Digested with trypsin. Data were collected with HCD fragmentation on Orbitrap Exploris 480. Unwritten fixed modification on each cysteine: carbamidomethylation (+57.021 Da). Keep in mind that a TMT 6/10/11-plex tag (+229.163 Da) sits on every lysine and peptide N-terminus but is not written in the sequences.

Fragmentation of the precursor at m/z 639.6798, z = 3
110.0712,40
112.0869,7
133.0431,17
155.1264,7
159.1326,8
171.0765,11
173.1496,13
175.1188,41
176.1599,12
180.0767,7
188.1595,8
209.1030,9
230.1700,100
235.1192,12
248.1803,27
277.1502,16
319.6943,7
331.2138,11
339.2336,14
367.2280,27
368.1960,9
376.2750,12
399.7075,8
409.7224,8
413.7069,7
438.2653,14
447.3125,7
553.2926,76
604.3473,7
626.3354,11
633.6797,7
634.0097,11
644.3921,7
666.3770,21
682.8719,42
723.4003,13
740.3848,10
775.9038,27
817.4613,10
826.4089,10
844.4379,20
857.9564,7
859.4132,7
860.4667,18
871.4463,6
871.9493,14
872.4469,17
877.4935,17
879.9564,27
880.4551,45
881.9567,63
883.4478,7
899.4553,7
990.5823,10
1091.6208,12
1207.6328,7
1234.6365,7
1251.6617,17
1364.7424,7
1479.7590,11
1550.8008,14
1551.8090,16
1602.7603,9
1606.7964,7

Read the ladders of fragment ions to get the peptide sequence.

Precursor: m/z 639.6798; charge: 3+; neutral mass: 1916.018 Da.

y fragments, read from the C-terminus, starting with one water and one proton (19.018):
y1 175.1188: +156.1010 = R
y 877.4935: +702.3747 = a gap, not read here
y 990.5823: +113.0888 = L/I
y 1091.6208: +101.0385 = T
y 1251.6617: +160.0409 = C(+57.02)
y 1364.7424: +113.0807 = L/I
y 1479.7590: +115.0166 = D
y 1550.8008: +71.0418 = A
Last y -> MH+ (whole peptide): 366.22 = H with the terminal +229.16

b series, reading in from the N-terminus, initial value a proton (1.007):
b1 367.2280: +366.2207 = H with the terminal +229.16
b2 438.2653: +71.0373 = A
b3 553.2926: +115.0273 = D
b4 666.3770: +113.0844 = L/I
b5 826.4089: +160.0319 = C(+57.02)

Result: HADLCTL{702.3747}R, incomplete where a mass is shown. Leu and Ile weigh the same, so both are written L.

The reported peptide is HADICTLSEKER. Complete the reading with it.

SEK(tmt)E weighs 702.375, for the gap of 702.3747.
The whole peptide comes to 1916.019 Da, against 1916.018 measured.

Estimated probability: 99%
Fragment assignments: 110.0712 (immonium H), 112.0869 (immonium R-17), 133.0431 (immonium C(cam)), 175.1188 (y1), 230.1700 (intact tag), 277.1502 (b3^2+), 331.2138 (y3^2+), 339.2336 (a1), 367.2280 (b1), 413.7069 (b5^2+), 438.2653 (b2), 553.2926 (b3), 626.3354 (y8^2+), 633.6797 (prec-18^3+), 634.0097 (prec-17^3+), 644.3921 (y3-17), 666.3770 (b4), 682.8719 (y9^2+), 740.3848 (y10^2+), 775.9038 (y11^2+), 826.4089 (b5), 860.4667 (y5-17), 871.9493 (b11^2+), 872.4469 (b11^2+ isotope), 877.4935 (y5), 990.5823 (y6), 1091.6208 (y7), 1234.6365 (y8-17), 1251.6617 (y8), 1364.7424 (y9), 1479.7590 (y10), 1550.8008 (y11), 1551.8090 (y11 isotope)